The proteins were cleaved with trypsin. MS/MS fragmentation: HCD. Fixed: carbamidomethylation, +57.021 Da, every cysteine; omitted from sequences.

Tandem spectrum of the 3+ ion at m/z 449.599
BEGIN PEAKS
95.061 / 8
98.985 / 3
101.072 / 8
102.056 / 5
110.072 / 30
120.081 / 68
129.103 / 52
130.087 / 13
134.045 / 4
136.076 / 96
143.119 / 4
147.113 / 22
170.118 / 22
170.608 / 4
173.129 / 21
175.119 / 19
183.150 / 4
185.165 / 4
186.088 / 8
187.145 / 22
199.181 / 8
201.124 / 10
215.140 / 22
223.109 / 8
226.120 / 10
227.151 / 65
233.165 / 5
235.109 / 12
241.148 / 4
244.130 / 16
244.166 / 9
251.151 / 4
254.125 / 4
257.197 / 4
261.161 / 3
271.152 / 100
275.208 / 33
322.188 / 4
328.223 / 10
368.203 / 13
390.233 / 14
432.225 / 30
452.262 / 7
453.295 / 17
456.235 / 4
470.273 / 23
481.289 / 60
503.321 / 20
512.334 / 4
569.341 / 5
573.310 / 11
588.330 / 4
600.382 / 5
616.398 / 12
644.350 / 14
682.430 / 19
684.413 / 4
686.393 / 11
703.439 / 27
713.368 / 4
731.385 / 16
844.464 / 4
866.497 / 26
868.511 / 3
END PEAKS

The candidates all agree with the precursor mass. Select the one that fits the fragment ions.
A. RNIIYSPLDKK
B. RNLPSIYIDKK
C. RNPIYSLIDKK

Answer: C
Matched ions (b and y): 7 for A, 9 for B and 14 for C.

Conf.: 99%
Labelled peaks: y1 +K 147.113; y2 +K 275.208; y3 +D 390.233; y4 +I 503.321; y5 +L 616.398; y6 +S 703.439; y7 +Y 866.497; b2 +RN 271.152; b3 +P 368.203; b4 +I 481.289; b4^2+ 241.148; b5 +Y 644.350; b6 +S 731.385; b7 +L 844.464; y1-H2O 129.103; y1-NH3 130.087; y2-H2O 257.197; b2-NH3 254.125; b6-H2O 713.368; b8-H2O^2+ 470.273; a4 453.295; internal SL-CO 173.129; internal SL 201.124; internal DK 244.130; Y immonium 136.076